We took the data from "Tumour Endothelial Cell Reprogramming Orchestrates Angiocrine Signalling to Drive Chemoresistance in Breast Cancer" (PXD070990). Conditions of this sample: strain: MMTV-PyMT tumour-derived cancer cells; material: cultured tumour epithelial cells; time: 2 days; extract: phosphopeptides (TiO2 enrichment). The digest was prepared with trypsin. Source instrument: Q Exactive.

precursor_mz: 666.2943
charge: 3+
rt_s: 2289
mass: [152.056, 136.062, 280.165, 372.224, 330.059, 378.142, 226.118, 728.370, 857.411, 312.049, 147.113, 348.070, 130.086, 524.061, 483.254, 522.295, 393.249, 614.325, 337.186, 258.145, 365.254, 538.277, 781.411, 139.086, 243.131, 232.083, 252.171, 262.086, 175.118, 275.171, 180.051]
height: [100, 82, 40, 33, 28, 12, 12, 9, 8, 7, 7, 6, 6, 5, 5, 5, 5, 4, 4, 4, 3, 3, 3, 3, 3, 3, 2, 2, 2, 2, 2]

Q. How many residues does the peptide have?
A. Residue count: 17.

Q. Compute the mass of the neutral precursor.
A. 1995.861 Da, i.e. (m/z − 1.00728) × 3.

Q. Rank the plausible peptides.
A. S(+79.97)PLIESTANM(+15.99)ENNQPQK
Reliability: high

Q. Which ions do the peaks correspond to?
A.
280.17,b3-H3PO4
372.22,y3
378.14,b3
728.37,y6
857.41,y7
147.11,y1
130.09,y1-NH3
483.25,y4-NH3
522.30,b5-H3PO4
393.25,b4-H3PO4
614.33,y5
258.15,y2-NH3
781.41,b8-H3PO4
275.17,y2